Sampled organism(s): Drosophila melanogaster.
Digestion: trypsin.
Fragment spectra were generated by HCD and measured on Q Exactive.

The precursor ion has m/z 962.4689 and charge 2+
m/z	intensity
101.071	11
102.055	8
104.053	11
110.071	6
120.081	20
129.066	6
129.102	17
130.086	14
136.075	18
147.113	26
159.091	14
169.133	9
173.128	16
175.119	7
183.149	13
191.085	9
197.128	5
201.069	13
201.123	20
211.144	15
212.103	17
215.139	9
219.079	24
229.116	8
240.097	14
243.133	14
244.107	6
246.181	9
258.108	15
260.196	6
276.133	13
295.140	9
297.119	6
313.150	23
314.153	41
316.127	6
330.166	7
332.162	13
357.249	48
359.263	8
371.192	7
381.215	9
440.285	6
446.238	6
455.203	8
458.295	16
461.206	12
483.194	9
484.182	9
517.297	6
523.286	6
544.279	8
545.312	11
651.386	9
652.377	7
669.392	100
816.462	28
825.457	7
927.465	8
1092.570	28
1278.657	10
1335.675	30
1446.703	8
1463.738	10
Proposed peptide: MSIEQGWEFFPNTPIK (confidence 0.99)
Elemental formula: C90H130N20O25S | Precursor error: -0.2 ppm | Bond coverage: 12 of 15 | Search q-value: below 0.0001 | From protein: NADH dehydrogenase [ubiquinone] 1 alpha subcomplex subunit 11 (ND-B14.7, Q7JYH3) | Taxon: Drosophila melanogaster
Peak identities: 101.071 (Imm-Q); 102.055 (Imm-E); 104.053 (Imm-M); 120.081 (Imm-F); 129.102 (y1-H2O); 130.086 (y1-NH3); 147.113 (y1); 159.091 (Imm-W); 173.128 (int(SI-CO)); 183.149 (int(PI-CO)); 191.085 (a2); 201.069 (b2-H2O); 201.123 (int(SI)); 211.144 (int(PI)); 212.103 (int(PN)); 215.139 (int(IE-CO)); 219.079 (b2); 240.097 (int(EQ-H2O)); 243.133 (int(IE)); 244.107 (int(GW)); 258.108 (int(EQ)); 260.196 (y2); 295.140 (int(PNT-H2O)); 313.150 (int(PNT)); 314.153 (b3-H2O); 316.127 (int(WE)); 330.166 (int(SIE)); 332.162 (b3); 357.249 (y3); 371.192 (int(IEQ)); 440.285 (y4-H2O); 458.295 (y4); 461.206 (b4); 523.286 (int(PNTPI)); 651.386 (y6-H2O); 669.392 (y6); 816.462 (y7); 1092.570 (y9); 1278.657 (y10); 1335.675 (y11); 1446.703 (y12-NH3); 1463.738 (y12)